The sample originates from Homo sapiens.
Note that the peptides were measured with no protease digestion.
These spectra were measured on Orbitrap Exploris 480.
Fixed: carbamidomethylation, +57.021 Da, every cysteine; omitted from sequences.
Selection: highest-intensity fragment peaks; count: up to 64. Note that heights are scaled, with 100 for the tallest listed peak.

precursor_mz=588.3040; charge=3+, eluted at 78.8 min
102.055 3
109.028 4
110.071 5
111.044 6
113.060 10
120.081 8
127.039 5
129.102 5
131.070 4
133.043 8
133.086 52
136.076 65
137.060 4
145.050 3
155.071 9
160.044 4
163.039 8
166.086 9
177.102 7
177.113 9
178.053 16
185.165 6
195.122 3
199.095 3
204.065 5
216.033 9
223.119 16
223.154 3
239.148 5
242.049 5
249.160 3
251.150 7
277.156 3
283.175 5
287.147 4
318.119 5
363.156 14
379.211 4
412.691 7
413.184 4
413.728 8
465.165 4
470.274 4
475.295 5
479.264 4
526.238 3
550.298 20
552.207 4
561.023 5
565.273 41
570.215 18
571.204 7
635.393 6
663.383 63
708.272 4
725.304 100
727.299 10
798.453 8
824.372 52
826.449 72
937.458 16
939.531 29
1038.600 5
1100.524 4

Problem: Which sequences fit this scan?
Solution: HLVEALYLVCGERGF
Confidence: near certain

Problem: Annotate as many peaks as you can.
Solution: y6+ 725.304; b7+ 826.449; Y immonium 136.076; b6+ 663.383; y7+ 824.372; y5+ 565.273; b8+ 939.531; b5+ 550.298; y8+ 937.458; y6++ 363.156; y1+ 166.086; C(cam) immonium 133.043; F immonium 120.081; b7++ 413.728; a7+ 798.453; y7++ 412.691; b2+ 251.150; a6+ 635.393; H immonium 110.071; b9+ 1038.600; y9+ 1100.524; b8++ 470.274; b4+ 479.264; y3+ 379.211; y6-NH3+ 708.272; E immonium 102.055; internal LY-CO 249.160; a2+ 223.154; internal LY 277.156

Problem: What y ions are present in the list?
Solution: y1, y3, y5, y6, y7, y8 and y9.

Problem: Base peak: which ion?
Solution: m/z 725.304 is due to y6+, that is, the last 6 residues (CGERGF), charge 1+.

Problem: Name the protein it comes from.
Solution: Insulin, isoform 2 (INS-IGF2, F8WCM5), residues 34 to 48; it is shared, with other genes numbering 1.